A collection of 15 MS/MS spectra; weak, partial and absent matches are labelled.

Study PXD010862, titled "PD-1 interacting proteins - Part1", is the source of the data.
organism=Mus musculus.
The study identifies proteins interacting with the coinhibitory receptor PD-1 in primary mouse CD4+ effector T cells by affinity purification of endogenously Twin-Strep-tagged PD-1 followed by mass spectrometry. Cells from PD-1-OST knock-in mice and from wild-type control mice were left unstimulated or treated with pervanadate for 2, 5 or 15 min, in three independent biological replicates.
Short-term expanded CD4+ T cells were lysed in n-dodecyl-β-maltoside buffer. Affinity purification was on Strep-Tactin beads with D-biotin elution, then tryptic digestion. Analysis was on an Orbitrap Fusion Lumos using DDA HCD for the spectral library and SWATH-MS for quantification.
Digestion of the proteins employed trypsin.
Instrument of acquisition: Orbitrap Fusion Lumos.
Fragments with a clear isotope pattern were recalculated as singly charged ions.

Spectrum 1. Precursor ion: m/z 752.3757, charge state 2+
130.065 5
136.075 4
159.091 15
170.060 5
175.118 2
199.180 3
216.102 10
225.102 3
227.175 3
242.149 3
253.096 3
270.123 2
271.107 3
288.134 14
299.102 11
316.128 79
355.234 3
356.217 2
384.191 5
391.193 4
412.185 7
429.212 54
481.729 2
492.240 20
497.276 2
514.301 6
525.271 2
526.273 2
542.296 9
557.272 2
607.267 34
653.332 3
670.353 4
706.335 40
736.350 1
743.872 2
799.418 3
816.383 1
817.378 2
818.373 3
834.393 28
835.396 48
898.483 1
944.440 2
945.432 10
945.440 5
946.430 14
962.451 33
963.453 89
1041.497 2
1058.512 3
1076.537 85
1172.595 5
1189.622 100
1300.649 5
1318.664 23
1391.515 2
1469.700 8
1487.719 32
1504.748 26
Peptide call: WELLQQVDTS(+27.99)TR
Probability correct: 0.50
Alternatives: WELLQQVDTST(+27.99)R [0.40]
The site of the modification is ambiguous.
Peak identities (top candidate): 316.128: b(2), 429.212: b(3), 706.335: y(6), 607.267: y(5), 962.451: y(8), 834.393: y(7), 492.240: y(4), 159.091: Imm-W, 288.134: a(2), 945.432: y(8)-NH3, 542.296: b(4), 514.301: a(4), 670.353: b(5), 391.193: y(3), 199.180: int LL-CO, 355.234: int LLQ, 242.149: int LQ, 653.332: b(5)-NH3, 1058.512: y(9)-NH3, 227.175: int LL, 481.729: y(8)++, 175.118: y(1), 944.440: y(8)-H2O, 356.217: int ELL, 816.383: y(7)-H2O

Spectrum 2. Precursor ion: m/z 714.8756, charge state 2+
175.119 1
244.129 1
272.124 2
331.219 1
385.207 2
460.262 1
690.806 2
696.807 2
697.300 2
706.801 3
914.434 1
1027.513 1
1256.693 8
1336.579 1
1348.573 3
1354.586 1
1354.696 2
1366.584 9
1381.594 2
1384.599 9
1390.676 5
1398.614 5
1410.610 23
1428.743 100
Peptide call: (+57.02)-DVLLQVEDERR
Probability correct: 0.35
Alternatives: D(+57.02)VLLQVEDERR [0.05]
The site of the modification is ambiguous.
Peak identities (top candidate): 1428.743: parent, 1256.693: y(10), 385.207: b(3), 272.124: b(2), 244.129: a(2), 460.262: y(3), 175.119: y(1), 914.434: y(7)-NH3, 1027.513: y(8)-NH3, 331.219: y(2)

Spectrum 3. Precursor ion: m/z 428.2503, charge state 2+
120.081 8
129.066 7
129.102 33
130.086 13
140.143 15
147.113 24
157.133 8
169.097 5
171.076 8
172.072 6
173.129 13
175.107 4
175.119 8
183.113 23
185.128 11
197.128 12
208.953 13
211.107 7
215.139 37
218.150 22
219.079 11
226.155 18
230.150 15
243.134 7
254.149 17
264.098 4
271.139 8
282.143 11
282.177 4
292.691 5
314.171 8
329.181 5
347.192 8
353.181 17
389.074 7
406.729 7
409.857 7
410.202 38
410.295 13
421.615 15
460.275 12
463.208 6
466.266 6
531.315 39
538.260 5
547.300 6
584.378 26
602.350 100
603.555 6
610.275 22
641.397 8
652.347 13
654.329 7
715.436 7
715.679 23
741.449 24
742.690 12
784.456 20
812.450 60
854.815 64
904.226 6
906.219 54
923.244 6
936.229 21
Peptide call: AS(-18.01)IAALEAK
Probability correct: 0.90
Modifications: dehydration on S2
Peak identities: 602.350: y(6), 531.315: y(5), 129.102: y(1)-H2O, 147.113: y(1), 218.150: y(2), 784.456: y(8), 226.155: a(3), 254.149: b(3), 130.086: y(1)-NH3, 460.275: y(4), 314.171: int ALE, 347.192: y(3), 715.436: y(7), 329.181: y(3)-H2O

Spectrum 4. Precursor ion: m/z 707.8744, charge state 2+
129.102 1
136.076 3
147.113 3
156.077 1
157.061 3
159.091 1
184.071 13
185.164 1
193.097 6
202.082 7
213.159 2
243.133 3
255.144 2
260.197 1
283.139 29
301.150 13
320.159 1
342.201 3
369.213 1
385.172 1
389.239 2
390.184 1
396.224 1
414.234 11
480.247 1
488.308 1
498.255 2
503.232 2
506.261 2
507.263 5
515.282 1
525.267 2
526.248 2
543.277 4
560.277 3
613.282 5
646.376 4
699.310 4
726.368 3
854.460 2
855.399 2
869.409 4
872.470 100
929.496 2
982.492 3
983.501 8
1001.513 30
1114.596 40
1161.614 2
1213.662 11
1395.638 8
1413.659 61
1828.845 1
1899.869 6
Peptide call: (+57.02)-GSVLEPEGTVEIK
Probability correct: 0.50
Peak identities: 872.470: y(8), 1114.596: y(10), 1001.513: y(9), 283.139: b(3)-H2O, 184.071: b(2)-H2O, 301.150: b(3), 414.234: b(4), 1213.662: y(11), 983.501: y(9)-H2O, 202.082: b(2), 613.282: int PEGTVE, 543.277: b(5), 646.376: y(6), 243.133: int LE, 342.201: int VLE, 147.113: y(1), 525.267: b(5)-H2O, 213.159: int VL, 389.239: y(3), 854.460: y(8)-H2O, 488.308: y(4), 129.102: y(1)-H2O, 260.197: y(2), 396.224: b(4)-H2O, 515.282: a(5), 185.164: int VL-CO, 385.172: int PEGT

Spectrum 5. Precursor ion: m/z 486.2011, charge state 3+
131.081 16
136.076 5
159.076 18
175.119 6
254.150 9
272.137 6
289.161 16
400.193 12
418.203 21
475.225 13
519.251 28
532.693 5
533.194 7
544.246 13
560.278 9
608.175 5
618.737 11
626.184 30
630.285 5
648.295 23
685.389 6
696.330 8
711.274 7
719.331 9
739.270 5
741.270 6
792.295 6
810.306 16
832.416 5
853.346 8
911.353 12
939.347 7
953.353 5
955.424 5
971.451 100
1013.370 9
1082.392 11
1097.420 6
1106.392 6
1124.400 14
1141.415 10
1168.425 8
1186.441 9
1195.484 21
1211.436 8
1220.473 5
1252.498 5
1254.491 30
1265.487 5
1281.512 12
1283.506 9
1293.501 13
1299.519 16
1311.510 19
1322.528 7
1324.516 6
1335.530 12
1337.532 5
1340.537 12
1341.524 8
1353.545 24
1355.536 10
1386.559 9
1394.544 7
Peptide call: ASLEGNLAETENR with an iron(III) ion in place of three protons (+52.911 Da); the site is not settled
Probability correct: 0.90
Peak identities: 519.251: y(4), 648.295: y(5), 418.203: y(3), 159.076: b(2), 289.161: y(2), 131.081: a(2), 400.193: y(3)-H2O, 719.331: y(6), 254.150: b(3)-H2O, 1168.425: b(11), 175.119: y(1), 272.137: y(2)-NH3, 630.285: y(5)-H2O, 832.416: y(7)

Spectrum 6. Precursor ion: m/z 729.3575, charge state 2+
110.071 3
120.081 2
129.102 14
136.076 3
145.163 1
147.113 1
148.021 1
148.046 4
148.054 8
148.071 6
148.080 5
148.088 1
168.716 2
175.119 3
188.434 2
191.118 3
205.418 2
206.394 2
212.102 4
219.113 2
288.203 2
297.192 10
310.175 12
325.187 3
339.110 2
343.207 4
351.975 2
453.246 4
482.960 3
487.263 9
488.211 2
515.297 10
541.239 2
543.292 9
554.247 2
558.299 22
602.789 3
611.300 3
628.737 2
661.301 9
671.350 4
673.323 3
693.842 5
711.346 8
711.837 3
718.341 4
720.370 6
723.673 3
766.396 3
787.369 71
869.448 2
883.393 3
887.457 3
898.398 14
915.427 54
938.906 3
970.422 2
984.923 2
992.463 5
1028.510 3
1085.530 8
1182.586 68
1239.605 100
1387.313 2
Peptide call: AFGPGLQGGN(+0.98)AGSPAR
Probability correct: 0.99
Modifications: deamidation on N10
Peak identities: 1239.605: y(14), 787.369: y(9), 1182.586: y(13), 915.427: y(10), 558.299: y(6), 898.398: y(10)-NH3, 515.297: a(6), 543.292: b(6), 487.263: y(5), 711.346: b(8)-NH3, 1085.530: y(12), 693.842: y(15)++, 671.350: b(7), 453.246: int PGLQG, 343.207: y(3), 212.102: int GPG, 175.119: y(1), 191.118: a(2), 325.187: int GPGL, 883.393: b(10)-NH3, 611.300: y(14)-H2O++, 1028.510: y(11), 673.323: y(7), 120.081: Imm-F, 219.113: b(2)

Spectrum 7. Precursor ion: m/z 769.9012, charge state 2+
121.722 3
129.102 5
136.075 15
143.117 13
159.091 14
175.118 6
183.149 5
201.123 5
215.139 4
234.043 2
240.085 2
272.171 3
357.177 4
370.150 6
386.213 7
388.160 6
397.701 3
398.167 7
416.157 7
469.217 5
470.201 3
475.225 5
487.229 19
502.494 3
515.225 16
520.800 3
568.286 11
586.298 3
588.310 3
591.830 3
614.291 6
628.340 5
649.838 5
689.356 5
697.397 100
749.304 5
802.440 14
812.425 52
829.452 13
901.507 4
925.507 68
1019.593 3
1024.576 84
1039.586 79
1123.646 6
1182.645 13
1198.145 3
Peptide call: GGS(+27.99)WVVIDPTINPR
Probability correct: 0.70
Alternatives: (+27.99)-GGSWVVIDPTINPR [0.15]
The site of the modification is ambiguous.
Peak identities (top candidate): 697.397: y(6), 1024.576: y(9), 925.507: y(8), 812.425: y(7), 487.229: a(5), 515.225: b(5), 159.091: Imm-W, 386.213: y(3), 416.157: b(4), 175.118: y(1), 1123.646: y(10), 388.160: a(4), 614.291: b(6), 215.139: int TI, 272.171: y(2), 586.298: a(6)

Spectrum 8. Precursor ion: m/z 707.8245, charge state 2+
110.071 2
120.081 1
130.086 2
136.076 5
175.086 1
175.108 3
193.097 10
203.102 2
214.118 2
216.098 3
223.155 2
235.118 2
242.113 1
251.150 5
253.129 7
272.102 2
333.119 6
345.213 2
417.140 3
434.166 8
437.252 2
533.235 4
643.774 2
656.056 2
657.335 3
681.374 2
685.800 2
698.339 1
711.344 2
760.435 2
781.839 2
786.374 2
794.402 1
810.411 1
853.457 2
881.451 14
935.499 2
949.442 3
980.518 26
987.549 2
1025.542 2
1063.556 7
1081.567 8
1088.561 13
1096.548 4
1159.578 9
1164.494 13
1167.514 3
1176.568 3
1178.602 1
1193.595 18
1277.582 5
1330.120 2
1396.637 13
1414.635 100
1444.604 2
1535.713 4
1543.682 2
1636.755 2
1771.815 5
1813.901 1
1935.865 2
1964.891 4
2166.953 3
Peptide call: no reliable match

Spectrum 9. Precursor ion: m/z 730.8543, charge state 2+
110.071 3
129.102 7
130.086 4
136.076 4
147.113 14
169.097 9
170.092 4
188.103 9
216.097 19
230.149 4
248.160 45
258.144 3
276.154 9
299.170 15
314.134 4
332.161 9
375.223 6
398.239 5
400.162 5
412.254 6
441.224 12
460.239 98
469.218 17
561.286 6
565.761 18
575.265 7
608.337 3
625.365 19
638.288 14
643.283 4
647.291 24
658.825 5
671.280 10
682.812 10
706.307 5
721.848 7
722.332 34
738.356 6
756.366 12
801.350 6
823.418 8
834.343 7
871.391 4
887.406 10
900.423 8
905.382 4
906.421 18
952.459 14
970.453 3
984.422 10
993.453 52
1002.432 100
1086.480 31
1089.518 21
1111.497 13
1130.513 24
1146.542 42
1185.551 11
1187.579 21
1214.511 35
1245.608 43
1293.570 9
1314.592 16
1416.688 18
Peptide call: (+57.02)-SAVGHEYVADVEK
Probability correct: 0.55
Peak identities: 1245.608: y(11), 1146.542: y(10), 1086.480: b(10), 1089.518: y(9), 216.097: b(2), 1314.592: b(12), 952.459: y(8), 147.113: y(1), 638.288: b(6), 1185.551: b(11), 276.154: y(2), 188.103: a(2), 823.418: y(7), 900.423: b(8), 129.102: y(1)-H2O, 721.848: parent-H2O++, 561.286: y(5), 375.223: y(3), 801.350: b(7), 658.825: y(12)++, 130.086: y(1)-NH3, 136.076: Imm-Y, 110.071: Imm-H, 258.144: y(2)-H2O

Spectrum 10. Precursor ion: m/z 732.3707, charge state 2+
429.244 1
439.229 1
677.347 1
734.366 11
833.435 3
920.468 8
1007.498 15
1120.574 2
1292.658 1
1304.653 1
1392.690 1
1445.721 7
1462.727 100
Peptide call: ATGGGLSSVGGGS(+27.99)STIK
Probability correct: 0.15
Alternatives: ATGGGLSSVGGGSS(+27.99)TIK [0.15]; ATGGGLSSVGGGSST(+27.99)IK [0.10]
The site of the modification is ambiguous.
Peak identities (top candidate): 1007.498: y(11), 734.366: y(8), 920.468: y(10), 833.435: y(9), 1120.574: y(12), 1392.690: y(16), 439.229: b(6)-H2O, 677.347: y(7)

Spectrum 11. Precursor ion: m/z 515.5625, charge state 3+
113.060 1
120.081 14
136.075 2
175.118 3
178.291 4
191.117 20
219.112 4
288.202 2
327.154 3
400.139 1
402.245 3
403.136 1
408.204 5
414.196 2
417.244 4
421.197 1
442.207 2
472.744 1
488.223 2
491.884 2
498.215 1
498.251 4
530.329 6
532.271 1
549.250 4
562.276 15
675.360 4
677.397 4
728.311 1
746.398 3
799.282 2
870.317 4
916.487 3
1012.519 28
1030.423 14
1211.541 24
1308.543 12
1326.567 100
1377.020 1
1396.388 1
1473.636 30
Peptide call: AFDNDVDALC(+57.02)NLR with a sodium ion in place of a proton (+21.982 Da) (unlocalised)
Probability correct: 0.90
Peak identities: 1326.567: y(11), 1473.636: y(12), 1211.541: y(10), 191.117: a(2), 562.276: y(4), 120.081: Imm-F, 870.317: b(8), 219.112: b(2), 675.360: y(5), 549.250: y(9)++, 746.398: y(6), 402.245: y(3), 175.118: y(1), 491.884: y(12)+++, 288.202: y(2), 442.207: y(7)++, 799.282: b(7), 728.311: y(12)-H2O++

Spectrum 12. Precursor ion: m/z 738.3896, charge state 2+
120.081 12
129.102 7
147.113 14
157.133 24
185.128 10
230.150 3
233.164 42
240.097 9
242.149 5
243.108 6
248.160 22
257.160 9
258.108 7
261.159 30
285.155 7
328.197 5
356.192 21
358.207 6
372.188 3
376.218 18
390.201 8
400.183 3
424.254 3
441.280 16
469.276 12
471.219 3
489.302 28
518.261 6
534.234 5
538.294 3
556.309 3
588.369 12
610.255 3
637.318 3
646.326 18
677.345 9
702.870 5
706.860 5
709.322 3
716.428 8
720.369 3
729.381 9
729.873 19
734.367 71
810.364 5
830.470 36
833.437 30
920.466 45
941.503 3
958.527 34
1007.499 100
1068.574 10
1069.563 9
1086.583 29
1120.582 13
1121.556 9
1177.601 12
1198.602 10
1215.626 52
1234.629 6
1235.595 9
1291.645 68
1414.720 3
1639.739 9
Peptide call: AIGGGLSSVGGGS(+27.99)STIK
Probability correct: 0.30
Alternatives: AIGGGLSSVGGGSS(+27.99)TIK [0.30]; AIGGGLSSVGGGSST(+27.99)IK [0.25]
The site of the modification is ambiguous.
Peak identities (top candidate): 1007.499: y(11), 734.367: y(8), 1291.645: y(15), 920.466: y(10), 833.437: y(9), 157.133: a(2), 356.192: b(5), 729.873: parent-NH3++, 646.326: y(15)++, 441.280: a(6), 147.113: y(1), 1120.582: y(12), 1177.601: y(13), 469.276: b(6), 185.128: b(2), 677.345: y(7), 729.381: parent-H2O++, 285.155: int IGGG, 129.102: y(1)-H2O, 1234.629: y(14), 242.149: b(3), 702.870: y(16)++, 328.197: a(5), 556.309: b(7), 637.318: y(15)-H2O++, 538.294: b(7)-H2O
Looks chimeric with: FLEQQNQVLQTK, charge 2, m/z 738.40; its peaks: 248.160: y(2), 261.159: b(2), 376.218: y(3), 390.201: b(3), 489.302: y(4), 518.261: b(4), 588.369: y(5), 716.428: y(6), 830.470: y(7), 958.527: y(8), 1086.583: y(9), 1215.626: y(10)

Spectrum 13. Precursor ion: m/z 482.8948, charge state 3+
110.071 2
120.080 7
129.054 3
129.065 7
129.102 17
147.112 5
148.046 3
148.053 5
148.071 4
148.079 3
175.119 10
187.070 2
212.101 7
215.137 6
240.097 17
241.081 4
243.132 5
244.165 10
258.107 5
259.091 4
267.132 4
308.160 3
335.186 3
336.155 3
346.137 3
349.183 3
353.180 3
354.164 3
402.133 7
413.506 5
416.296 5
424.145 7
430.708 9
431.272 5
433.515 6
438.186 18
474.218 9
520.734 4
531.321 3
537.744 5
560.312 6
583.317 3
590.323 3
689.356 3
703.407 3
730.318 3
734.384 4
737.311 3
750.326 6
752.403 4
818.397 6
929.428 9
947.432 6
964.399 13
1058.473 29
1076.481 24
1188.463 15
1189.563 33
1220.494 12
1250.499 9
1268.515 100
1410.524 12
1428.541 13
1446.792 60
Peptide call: EQLEEEEEAK(+57.02)R
Probability correct: 0.70
Peak identities: 1189.563: y(9), 1058.473: y(8)-H2O, 1076.481: y(8), 240.097: b(2)-H2O, 175.119: y(1), 929.428: y(7)-H2O, 474.218: y(7)++, 818.397: y(6), 947.432: y(7), 560.312: y(4), 258.107: b(2), 431.272: y(3), 241.081: b(2)-NH3, 689.356: y(5), 354.164: b(3)-NH3, 353.180: b(3)-H2O

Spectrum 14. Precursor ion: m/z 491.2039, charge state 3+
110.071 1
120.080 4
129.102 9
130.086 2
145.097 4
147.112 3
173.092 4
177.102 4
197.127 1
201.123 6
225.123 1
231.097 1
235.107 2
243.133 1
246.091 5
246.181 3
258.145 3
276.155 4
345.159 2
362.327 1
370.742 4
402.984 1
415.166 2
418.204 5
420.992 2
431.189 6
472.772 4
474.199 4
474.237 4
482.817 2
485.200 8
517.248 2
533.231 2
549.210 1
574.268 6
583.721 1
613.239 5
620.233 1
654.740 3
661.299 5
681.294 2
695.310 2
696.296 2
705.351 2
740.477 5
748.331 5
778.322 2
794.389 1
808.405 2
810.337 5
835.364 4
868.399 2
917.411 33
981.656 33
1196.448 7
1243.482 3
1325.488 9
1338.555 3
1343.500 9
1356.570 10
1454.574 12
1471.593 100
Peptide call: DLQGRDEQSEEK and a calcium ion in place of two protons (+37.947 Da), position not fixed by the fragments
Probability correct: 0.40
Peak identities: 1471.593: parent, 1356.570: y(11), 129.102: y(1)-H2O, 1325.488: b(11), 485.200: parent-H2O+++, 1196.448: b(10), 201.123: a(2), 613.239: y(10)-H2O++, 276.155: y(2), 147.112: y(1), 1338.555: y(11)-H2O, 1243.482: y(10), 258.145: y(2)-H2O, 654.740: b(11)-NH3++, 415.166: y(10)+++, 130.086: y(1)-NH3, 549.210: y(9)-H2O++

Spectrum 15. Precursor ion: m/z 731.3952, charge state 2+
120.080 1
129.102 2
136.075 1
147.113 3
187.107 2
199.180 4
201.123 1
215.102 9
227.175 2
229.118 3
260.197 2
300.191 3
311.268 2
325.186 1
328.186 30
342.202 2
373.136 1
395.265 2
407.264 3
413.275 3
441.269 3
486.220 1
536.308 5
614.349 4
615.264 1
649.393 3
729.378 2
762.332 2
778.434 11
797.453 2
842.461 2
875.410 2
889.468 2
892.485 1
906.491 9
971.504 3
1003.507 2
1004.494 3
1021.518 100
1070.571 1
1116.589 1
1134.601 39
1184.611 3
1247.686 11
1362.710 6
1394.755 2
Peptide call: VDLLN(+0.98)QEIEFLK
Probability correct: 0.98
Modifications: deamidation on N5
Peak identities: 1021.518: y(8), 1134.601: y(9), 328.186: b(3), 778.434: y(6), 1247.686: y(10), 215.102: b(2), 906.491: y(7), 1362.710: y(11), 536.308: y(4), 199.180: int LL-CO, 407.264: y(3), 1004.494: y(8)-NH3, 441.269: b(4), 649.393: y(5), 229.118: int DL, 300.191: a(3), 147.113: y(1), 413.275: a(4), 342.202: int DLL, 227.175: int LL, 889.468: y(7)-NH3, 187.107: a(2), 129.102: y(1)-H2O, 1003.507: y(8)-H2O, 260.197: y(2), 1116.589: y(9)-H2O, 201.123: int DL-CO, 373.136: int N(+0.98)QE, 120.080: Imm-F, 486.220: int LN(+0.98)QE